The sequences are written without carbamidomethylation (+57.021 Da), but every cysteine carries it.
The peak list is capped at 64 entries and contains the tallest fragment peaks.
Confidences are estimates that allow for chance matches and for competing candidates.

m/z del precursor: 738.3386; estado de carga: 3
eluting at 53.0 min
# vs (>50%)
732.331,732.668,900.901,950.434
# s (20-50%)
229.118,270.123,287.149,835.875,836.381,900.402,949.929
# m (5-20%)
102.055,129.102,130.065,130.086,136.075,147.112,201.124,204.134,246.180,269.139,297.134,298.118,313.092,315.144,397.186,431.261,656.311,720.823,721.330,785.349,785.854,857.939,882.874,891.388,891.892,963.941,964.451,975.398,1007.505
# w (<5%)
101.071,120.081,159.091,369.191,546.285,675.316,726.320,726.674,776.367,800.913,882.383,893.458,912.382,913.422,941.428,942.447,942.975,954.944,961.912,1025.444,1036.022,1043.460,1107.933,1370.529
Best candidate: QWVETEESREYTEDGQVK
Certainty: 0.99
PTMs: none
Cleavages seen: 11 of 17
Protein: Transmembrane protein 43 (TMEM43, Q9BTV4)
Species: Homo sapiens
Precursor neutral mass: 2211.994 Da
Labelled peaks: 101.071 [a1]; 102.055 [immonium E]; 129.102 [y1-H2O]; 130.086 [y1-NH3]; 136.075 [immonium Y]; 147.112 [y1]; 159.091 [immonium W]; 201.124 [int(VE-CO)]; 229.118 [int(VE)]; 246.180 [y2]; 287.149 [a2]; 297.134 [b2-H2O]; 298.118 [b2-NH3]; 315.144 [b2]; 397.186 [b3-NH3]; 431.261 [y4]; 546.285 [y5]; 656.311 [y11^2]; 720.823 [y12^2]; 721.330 [y12^2 13C]; 732.331 [prec-H2O^3]; 732.668 [prec-NH3^3]; 776.367 [y7]; 785.349 [y13^2]; 785.854 [y13^2 13C]; 835.875 [y14^2]; 836.381 [y14^2 13C]; 882.874 [b14-H2O^2]; 891.388 [y15-H2O^2]; 891.892 [y15-H2O^2 13C]; 900.402 [y15^2]; 900.901 [y15^2 13C]; 941.428 [y16-NH3^2]; 949.929 [y16^2]; 950.434 [y16^2 13C]; 975.398 [b16-H2O^2]; 1025.444 [b17-NH3^2]

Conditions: Organism of origin: Homo sapiens. Conditions of this sample: method: Q Exactive, LC-MS/MS. Note that fragmentation was by HCD.